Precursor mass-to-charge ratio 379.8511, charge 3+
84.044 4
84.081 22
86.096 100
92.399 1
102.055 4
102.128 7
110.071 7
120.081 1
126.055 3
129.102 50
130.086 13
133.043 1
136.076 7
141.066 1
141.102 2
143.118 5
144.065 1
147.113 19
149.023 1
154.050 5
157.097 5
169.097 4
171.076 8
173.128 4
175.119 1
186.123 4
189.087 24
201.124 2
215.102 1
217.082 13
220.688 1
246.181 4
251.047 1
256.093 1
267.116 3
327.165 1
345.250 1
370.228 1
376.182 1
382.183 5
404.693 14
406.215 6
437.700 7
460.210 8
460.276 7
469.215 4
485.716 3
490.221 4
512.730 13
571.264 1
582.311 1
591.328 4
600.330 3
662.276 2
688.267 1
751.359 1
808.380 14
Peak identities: imm. E-H2O (84.044), imm. K-NH3 (84.081), imm. L/I (86.096), imm. E (102.055), y1-H2O (129.102), y1-NH3 (130.086), imm. C(cam) (133.043), y1 (147.113), a2 (173.128), internal-SE-CO (189.087), b2 (201.124), internal-SE (217.082), y2 (246.181), y5++ (376.182), y6++ (404.693), y3 (406.215), y7-H2O++ (460.210), y7++ (469.215), y8++ (512.730), y4 (591.328), y5 (751.359), y6 (808.380)
Match: ISEGC[Carbamidomethyl]K[Carbamidomethyl]C[Carbamidomethyl]VK
Match probability: 0.90
Chemical formula: C45H80N14O16S2; Monoisotopic mass: 1136.5318 Da; Bond coverage: 8 of 8; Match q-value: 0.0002; Source protein: Co-chaperonin GroES (groES, P0A0R3); Species: Helicobacter pylori; Observed mass: 1136.531 Da

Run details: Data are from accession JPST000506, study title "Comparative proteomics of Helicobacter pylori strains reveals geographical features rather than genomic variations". The sample: organism: Helicobacter pylori. Proteolysis was carried out with trypsin.